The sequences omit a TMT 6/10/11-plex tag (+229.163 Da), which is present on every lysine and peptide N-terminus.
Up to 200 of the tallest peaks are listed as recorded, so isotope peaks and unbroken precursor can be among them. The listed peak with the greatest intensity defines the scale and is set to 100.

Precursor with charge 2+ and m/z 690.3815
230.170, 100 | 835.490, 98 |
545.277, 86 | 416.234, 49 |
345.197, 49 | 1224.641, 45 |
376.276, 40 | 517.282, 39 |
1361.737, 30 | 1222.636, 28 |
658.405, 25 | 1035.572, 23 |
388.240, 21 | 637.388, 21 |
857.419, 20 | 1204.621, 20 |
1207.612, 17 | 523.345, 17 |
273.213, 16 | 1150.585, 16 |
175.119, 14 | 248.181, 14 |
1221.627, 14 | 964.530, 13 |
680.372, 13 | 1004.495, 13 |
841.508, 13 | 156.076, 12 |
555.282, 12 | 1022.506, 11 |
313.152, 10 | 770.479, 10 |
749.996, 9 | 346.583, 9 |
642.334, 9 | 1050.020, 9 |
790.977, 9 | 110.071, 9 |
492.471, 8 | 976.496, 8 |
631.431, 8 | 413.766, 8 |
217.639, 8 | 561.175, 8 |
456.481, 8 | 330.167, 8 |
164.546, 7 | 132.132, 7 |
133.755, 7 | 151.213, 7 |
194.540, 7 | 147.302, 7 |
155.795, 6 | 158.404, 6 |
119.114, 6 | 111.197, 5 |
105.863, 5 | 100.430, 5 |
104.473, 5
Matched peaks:
376.276 y1+ +K
523.345 y2+ +F
637.388 y3+ +N
835.490 y5+ +PT
964.530 y6+ +E
1035.572 y7+ +A
345.197 b1+ +D
416.234 b2+ +A
545.277 b3+ +E
642.334 b4+ +P
857.419 b6+ +TN
1004.495 b7+ +F
388.240 a2+
517.282 a3+
976.496 a7+
313.152 int(PTN)
230.170 tag ion
Top candidate: DAEPTNFK (firm, 99%)
Modifications: only the fixed ones | Chemical formula: C56[13C]8H100N12[15N]2O19 | Calculated monoisotopic mass: 1378.7498 Da | Share of listed intensity explained: 56% | Backbone bonds with an ion: 7 of 7 | Protein match: Condensin complex subunit 2 (NCAPH, A0A8C0TZ16) | Location: 135-142 | Species: Canis lupus | Residues the ladder does not order: none

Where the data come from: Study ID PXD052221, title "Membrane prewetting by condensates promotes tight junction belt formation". Origin (species): Canis lupus familiaris. Digested with trypsin. Tandem mass spectra were obtained on Orbitrap Fusion Lumos.